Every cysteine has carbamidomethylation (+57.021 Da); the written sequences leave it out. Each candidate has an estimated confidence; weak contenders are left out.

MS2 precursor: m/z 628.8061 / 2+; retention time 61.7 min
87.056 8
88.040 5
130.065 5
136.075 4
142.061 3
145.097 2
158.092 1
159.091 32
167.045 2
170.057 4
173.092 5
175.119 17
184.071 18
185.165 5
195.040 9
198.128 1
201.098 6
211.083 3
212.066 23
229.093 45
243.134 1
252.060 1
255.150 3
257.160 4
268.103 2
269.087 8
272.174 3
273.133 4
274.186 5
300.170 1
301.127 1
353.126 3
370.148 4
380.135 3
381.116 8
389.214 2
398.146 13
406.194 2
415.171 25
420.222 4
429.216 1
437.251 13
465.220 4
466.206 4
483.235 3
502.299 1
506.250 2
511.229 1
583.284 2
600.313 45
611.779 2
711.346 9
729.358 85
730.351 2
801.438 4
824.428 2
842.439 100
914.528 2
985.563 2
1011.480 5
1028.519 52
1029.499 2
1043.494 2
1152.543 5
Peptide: NNWLEYYVR
ID confidence: very high
Also possible: nothing close
Mods: none; Chemical formula: C59H81N15O16; Mass error: -0.7 ppm; Backbone bonds with an ion: 7 of 8; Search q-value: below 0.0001; Source protein: Activator of Hsp90 ATPase AHSA1-like N-terminal domain-containing protein (SMACR_00671, A0A8S8ZWQ8); Residues whose order the peaks leave open: none
Identified fragments:
87.056 8 a1
88.040 5 none
130.065 5 none
136.075 4 imm(Y)
142.061 3 none
145.097 2 none
158.092 1 y1-NH3
159.091 32 imm(W)
167.045 2 none
170.057 4 none
173.092 5 none
175.119 17 y1
184.071 18 none
185.165 5 none
195.040 9 none
198.128 1 none
201.098 6 a2
211.083 3 b2-H2O
212.066 23 b2-NH3
229.093 45 b2
243.134 1 LE internal
252.060 1 none
255.150 3 none
257.160 4 y2-NH3
268.103 2 none
269.087 8 none
272.174 3 WL-CO internal
273.133 4 NW-CO internal
274.186 5 y2
300.170 1 WL internal
301.127 1 NW internal
353.126 3 none
370.148 4 none
380.135 3 none
381.116 8 none
389.214 2 none
398.146 13 b3-NH3
406.194 2 LEY internal
415.171 25 b3
420.222 4 y3-NH3
429.216 1 WLE internal
437.251 13 y3
465.220 4 none
466.206 4 none
483.235 3 none
502.299 1 none
506.250 2 y7-NH3^2
511.229 1 b4-NH3
583.284 2 y4-NH3
600.313 45 y4
611.779 2 none
711.346 9 y5-H2O
729.358 85 y5
730.351 2 none
801.438 4 none
824.428 2 y6-H2O
842.439 100 y6
914.528 2 none
985.563 2 none
1011.480 5 none
1028.519 52 y7
1029.499 2 none
1043.494 2 none
1152.543 5 none

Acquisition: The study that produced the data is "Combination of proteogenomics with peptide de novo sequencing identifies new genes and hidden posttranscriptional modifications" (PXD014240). This sample is of Sordaria macrospora origin. Experimental condition: strain: R19027 (wild type); genotype: wild type; genome: PRJNA391581; material: mycelium; time: 7 days; medium: BMM liquid medium; method: trypsin digestion, pH 8. Digestion enzyme: trypsin.